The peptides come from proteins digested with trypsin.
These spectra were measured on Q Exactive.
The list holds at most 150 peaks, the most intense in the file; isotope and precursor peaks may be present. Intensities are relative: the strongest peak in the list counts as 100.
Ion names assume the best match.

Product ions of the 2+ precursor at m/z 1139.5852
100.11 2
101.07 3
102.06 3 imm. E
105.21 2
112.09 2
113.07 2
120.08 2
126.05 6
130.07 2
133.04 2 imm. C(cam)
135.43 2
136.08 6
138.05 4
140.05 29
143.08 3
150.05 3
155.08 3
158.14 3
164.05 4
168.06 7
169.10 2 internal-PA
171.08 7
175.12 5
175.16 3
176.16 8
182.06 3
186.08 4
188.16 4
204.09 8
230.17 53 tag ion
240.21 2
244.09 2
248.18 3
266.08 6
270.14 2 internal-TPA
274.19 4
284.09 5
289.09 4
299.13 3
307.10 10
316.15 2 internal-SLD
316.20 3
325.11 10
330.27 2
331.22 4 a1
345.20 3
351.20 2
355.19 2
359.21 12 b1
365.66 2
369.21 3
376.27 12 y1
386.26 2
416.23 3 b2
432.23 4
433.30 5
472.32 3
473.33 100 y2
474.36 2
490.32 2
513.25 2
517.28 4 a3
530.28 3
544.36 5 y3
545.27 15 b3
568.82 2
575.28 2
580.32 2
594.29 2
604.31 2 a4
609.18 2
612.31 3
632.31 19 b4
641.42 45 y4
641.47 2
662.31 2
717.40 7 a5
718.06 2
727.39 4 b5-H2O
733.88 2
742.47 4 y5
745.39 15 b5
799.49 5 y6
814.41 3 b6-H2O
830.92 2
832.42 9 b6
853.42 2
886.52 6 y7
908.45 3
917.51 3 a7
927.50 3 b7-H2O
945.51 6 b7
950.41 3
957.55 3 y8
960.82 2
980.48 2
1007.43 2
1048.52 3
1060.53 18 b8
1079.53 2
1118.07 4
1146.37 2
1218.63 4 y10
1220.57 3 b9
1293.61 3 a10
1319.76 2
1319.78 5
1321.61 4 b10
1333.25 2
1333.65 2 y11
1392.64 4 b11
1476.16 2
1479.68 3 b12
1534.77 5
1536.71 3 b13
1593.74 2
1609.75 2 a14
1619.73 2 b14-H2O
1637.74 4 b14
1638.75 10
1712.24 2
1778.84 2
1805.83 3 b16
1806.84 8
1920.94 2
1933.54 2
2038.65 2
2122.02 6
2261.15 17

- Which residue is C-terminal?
  K, lysine.

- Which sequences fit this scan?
  [+229.1629]-EGESISLDC[+57.0215]TASGTPAPK[+229.1629], very strong

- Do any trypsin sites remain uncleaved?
  No missed cleavages.

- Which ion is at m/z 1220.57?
  m/z 1220.57 is due to b9, that is, the first 9 residues (EGESISLDC), charge 1+.

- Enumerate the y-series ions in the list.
  y1, y2, y3, y4, y5, y6, y7, y8, y10 and y11.

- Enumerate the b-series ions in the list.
  b1, b2, b3, b4, b5, b6, b7, b8, b9, b10, b11, b12, b13, b14 and b16.